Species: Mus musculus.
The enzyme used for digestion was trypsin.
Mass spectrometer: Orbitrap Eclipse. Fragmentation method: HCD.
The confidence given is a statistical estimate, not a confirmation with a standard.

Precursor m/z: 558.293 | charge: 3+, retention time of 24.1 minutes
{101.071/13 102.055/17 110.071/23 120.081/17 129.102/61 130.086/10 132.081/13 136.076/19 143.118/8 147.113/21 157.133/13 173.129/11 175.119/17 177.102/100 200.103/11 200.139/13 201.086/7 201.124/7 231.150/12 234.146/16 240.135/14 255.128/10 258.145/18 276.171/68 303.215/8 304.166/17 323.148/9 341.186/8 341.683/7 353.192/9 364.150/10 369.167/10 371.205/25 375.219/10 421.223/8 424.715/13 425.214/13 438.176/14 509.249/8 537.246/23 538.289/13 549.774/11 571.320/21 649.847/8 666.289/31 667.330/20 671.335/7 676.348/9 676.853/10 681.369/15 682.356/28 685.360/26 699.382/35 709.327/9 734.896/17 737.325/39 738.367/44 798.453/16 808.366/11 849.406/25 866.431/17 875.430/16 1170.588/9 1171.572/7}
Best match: (+57.02)-FVAKENEVQSLHSK (0.85)
Modifications: carbamidomethylation on the N-terminus; Calculated mass: 1671.8580 Da; Matched intensity: 61%; Cleavages seen: 10 of 13; Species: Mus musculus; Precursor neutral mass: 1671.857 Da
Peak identities:
* 101.07 = imm Q
* 102.06 = imm E
* 110.07 = imm H
* 120.08 = imm F
* 129.10 = y1-H2O
* 130.09 = y1-NH3
* 147.11 = y1
* 173.13 = internal-SL-CO
* 177.10 = a1
* 200.14 = internal-AK
* 201.12 = internal-SL
* 234.15 = y2
* 240.14 = internal-KE-H2O
* 258.15 = internal-KE
* 276.17 = a2
* 304.17 = b2
* 341.19 = y6-H2O++
* 341.68 = y6-NH3++
* 353.19 = y3-H2O
* 371.21 = y3
* 425.21 = internal-SLHS
* 571.32 = y5
* 649.85 = y11++
* 676.35 = y12-H2O++
* 676.85 = y12-NH3++
* 681.37 = y6-H2O
* 682.36 = y6-NH3
* 685.36 = y12++
* 699.38 = y6
* 734.90 = y13++
* 798.45 = y7
* 875.43 = b7
* 1170.59 = y10
* 1171.57 = b10-H2O